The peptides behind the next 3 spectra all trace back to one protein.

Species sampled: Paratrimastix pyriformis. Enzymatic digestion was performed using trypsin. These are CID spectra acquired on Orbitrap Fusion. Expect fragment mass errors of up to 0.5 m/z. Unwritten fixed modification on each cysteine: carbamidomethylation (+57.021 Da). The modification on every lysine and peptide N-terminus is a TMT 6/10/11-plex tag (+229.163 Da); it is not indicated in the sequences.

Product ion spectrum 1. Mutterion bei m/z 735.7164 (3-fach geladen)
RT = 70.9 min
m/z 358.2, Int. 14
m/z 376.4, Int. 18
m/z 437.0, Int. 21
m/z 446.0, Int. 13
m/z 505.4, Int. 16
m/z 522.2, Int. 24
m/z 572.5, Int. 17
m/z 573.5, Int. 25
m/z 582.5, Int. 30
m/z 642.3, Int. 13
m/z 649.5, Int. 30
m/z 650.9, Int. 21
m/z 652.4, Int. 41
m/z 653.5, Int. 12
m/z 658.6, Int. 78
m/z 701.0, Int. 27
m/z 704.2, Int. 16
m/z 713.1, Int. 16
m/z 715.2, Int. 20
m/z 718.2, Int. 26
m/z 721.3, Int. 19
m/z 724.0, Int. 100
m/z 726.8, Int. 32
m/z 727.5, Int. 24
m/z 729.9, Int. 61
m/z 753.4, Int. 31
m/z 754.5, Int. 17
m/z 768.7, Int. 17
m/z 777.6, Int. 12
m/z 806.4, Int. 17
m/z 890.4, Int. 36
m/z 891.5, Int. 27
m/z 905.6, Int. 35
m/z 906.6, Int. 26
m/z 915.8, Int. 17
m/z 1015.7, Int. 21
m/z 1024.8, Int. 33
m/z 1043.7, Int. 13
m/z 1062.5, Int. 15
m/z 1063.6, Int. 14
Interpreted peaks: 376.4 = y1 +K, 505.4 = y2 +E, 652.4 = y3 +F, 753.4 = y4 +T, 890.4 = y5 +H, 1062.5 = y7 +GD, 582.5 = y8 2+ +T, 650.9 = y9 2+ +H, 358.2 = b1 +Q, 806.4 = b5, 905.6 = b6 +V, 572.5 = b8 2+ +HT, 658.6 = b10 2+ +GD, 726.8 = b11 2+ +H, 777.6 = b12 2+ +T, 649.5 = b10-H2O 2+, 729.9 = prec-H2O 3+, 653.5 = y3 iso1, 754.5 = y4 iso1, 906.6 = b6 iso1
Potential peptides:
  QVYDAVHTGDHTFEK	99%

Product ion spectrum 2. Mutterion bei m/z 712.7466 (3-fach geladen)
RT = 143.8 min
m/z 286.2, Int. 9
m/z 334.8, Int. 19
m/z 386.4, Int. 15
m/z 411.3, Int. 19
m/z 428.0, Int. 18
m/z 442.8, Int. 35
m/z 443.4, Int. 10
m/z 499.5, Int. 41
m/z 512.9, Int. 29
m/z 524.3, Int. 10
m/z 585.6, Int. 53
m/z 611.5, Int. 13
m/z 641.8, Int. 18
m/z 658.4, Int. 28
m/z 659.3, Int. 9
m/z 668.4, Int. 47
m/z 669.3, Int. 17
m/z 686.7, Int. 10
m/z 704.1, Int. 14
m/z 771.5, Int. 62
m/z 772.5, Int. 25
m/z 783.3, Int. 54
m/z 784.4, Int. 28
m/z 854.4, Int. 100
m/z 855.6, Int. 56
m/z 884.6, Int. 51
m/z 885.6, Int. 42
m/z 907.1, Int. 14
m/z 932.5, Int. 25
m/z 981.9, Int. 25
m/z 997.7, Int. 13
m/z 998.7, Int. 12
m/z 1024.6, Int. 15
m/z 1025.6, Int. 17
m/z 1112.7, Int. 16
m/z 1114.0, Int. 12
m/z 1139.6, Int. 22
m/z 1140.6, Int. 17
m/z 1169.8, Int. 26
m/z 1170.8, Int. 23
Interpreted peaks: 411.3 = y3 +HVR, 524.3 = y4 +L, 668.4 = y6 +GS, 334.8 = y6 2+, 783.3 = y7 +D, 854.4 = y8 +A, 1024.6 = y10 +GI, 512.9 = y10 2+, 1139.6 = y11 +D, 658.4 = b4, 771.5 = b5 +L, 386.4 = b5 2+, 884.6 = b6 +L, 442.8 = b6 2+, 997.7 = b7 +L, 499.5 = b7 2+, 1112.7 = b8 +D, 1169.8 = b9 +G, 585.6 = b9 2+, 641.8 = b10 2+ +I, 981.9 = b17 2+, 659.3 = b4 iso1, 669.3 = y6 iso1, 772.5 = b5 iso1, 784.4 = y7 iso1, 855.6 = y8 iso1, 1140.6 = y11 iso1, 1170.8 = b9 iso1
Potential peptides:
  LESVLLLDGIADGSLHVR	99%

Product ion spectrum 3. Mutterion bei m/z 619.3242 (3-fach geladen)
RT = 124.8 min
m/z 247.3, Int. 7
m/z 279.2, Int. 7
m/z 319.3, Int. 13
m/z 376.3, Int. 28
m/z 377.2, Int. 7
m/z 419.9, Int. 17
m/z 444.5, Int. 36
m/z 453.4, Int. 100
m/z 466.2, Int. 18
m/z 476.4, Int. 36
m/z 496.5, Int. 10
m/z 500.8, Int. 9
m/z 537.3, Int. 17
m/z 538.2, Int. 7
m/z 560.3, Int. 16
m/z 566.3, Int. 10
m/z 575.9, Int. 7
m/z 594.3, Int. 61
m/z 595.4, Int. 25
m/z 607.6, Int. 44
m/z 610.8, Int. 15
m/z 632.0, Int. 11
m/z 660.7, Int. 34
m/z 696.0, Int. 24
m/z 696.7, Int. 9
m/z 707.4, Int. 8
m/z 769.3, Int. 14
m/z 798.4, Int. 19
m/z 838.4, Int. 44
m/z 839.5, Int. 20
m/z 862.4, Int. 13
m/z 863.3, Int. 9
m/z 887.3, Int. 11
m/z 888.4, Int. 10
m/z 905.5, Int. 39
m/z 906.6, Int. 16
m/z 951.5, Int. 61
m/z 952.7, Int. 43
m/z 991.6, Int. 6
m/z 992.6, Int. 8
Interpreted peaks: 319.3 = y3 +GSR, 466.2 = y4 +F, 537.3 = y5 +A, 594.3 = y6 +G, 707.4 = y7 +I, 905.5 = y9 +PT, 453.4 = y9 2+, 560.3 = b3 +MAQ, 838.4 = b5 +YD, 419.9 = b5 2+, 951.5 = b6 +L, 476.4 = b6 2+, 632.0 = b9 2+ +PTI, 660.7 = b10 2+ +G, 696.0 = b11 2+ +A, 769.3 = b12 2+ +F, 798.4 = b13 2+ +G, 500.8 = y10-H2O 2+, 566.3 = b8-H2O 2+, 538.2 = y5 iso1, 595.4 = y6 iso1, 839.5 = b5 iso1, 906.6 = y9 iso1, 952.7 = b6 iso1
Potential peptides:
  MAQYDLPTIGAFGSR	99%

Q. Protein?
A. BOS complex subunit NCLN (PAPYR_1996, A0ABQ8UQJ0).

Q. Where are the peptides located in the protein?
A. MAQYDLPTIGAFGSR (27-41), QVYDAVHTGDHTFEK (122-136), LESVLLLDGIADGSLHVR (249-266).

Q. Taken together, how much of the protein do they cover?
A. Sequence coverage: 48/528 residues, 9%.